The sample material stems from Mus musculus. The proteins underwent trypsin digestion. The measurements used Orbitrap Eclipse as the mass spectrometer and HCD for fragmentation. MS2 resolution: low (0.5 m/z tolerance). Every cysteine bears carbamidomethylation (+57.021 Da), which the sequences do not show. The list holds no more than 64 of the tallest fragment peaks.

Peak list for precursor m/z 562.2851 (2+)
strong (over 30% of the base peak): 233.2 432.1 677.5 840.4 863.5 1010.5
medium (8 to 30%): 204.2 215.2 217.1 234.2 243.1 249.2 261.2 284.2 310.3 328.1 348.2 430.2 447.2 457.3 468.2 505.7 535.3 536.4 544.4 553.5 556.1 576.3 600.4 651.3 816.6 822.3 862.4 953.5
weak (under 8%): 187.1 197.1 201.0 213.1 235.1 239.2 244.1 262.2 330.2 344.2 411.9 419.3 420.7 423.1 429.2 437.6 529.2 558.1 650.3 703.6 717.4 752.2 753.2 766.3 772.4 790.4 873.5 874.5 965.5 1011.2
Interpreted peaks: y(2) at 204.2 | y(5) at 576.3 | y(6) at 677.5 | y(7) at 840.4 | y(7)++ at 420.7 | y(8) at 953.5 | y(9) at 1010.5 | y(9)++ at 505.7 | b(3) at 284.2 | y(2)-NH3 at 187.1 | y(7)-H2O at 822.3 | a(4) at 419.3 | y(4)-NH3 or b(4)-NH3 at 430.2 | y(4) or b(4) at 447.2 | p-H2O++ at 553.5
Likeliest peptide: LGLYTENEGK
Posterior probability: 99%
Other possibilities: -
Mods: none
Formula: C49H78N12O18
Cleavages seen: 6 of 9
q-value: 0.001
From protein: Heat shock 70 kDa protein 4 (Hspa4, Q571M2)
Precursor neutral mass: 1122.556 Da
Specificity: one end was not made by the enzyme
Residues the ladder does not order: E6-E8, G9-K10